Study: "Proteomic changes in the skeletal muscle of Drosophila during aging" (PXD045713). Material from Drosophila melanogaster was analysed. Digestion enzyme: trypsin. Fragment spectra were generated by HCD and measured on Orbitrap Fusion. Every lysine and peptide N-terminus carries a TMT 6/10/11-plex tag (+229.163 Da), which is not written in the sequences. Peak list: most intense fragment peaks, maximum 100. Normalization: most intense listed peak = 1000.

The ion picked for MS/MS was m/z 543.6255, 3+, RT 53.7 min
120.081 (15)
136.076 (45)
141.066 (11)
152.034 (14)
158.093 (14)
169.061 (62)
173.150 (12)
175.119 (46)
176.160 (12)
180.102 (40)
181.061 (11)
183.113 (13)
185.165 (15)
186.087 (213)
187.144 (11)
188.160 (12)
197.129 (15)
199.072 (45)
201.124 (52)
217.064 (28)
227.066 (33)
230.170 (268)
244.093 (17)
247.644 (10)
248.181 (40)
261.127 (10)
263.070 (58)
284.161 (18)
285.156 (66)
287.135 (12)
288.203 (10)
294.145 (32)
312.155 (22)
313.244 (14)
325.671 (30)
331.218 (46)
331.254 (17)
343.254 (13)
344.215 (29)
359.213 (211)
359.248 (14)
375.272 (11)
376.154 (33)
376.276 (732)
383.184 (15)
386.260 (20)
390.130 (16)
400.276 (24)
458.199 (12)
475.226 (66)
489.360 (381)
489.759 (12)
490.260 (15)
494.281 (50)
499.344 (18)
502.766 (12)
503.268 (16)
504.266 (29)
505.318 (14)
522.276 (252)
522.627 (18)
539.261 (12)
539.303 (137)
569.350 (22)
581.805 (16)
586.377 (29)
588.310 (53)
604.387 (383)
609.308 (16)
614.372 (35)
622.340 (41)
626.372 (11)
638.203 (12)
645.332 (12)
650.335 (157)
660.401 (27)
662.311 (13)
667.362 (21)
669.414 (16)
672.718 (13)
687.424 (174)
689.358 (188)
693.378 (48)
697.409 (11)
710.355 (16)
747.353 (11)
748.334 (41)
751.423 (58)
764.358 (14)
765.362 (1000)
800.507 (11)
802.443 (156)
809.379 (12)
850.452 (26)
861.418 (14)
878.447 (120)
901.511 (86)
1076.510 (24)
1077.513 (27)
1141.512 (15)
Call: EYQDLM[Oxidation]DIK
Confidence: 0.99
Modifications: oxidation on M6 | Calculated mass: 1627.8533 Da | Error: +0.8 ppm | Intensity explained: 66% | Bonds covered: 8 of 8 | Species: Drosophila melanogaster | Residues the ladder does not order: none
Assignments:
imm Y	136.076
whole tag	230.170
int. QD	244.093
int. LM[Oxidation]	261.127
int. M[Oxidation]D	263.070
a1	331.218
b1	359.213
y1-NH3	359.248
int. DLM[Oxidation]	376.154
y1	376.276
y2	489.360
a2	494.281
b2-H2O	504.266
b2	522.276
y3-H2O	586.377
y3	604.387
a3	622.340
b3	650.335
y4-CH4SO	687.424
b4-H2O	747.353
b4-NH3	748.334
y4	751.423
b4	765.362
y5-CH4SO	800.507
a5	850.452
b5-NH3	861.418
b5	878.447
b7-CH4SO	1076.510
b7-CH4SO 13C	1077.513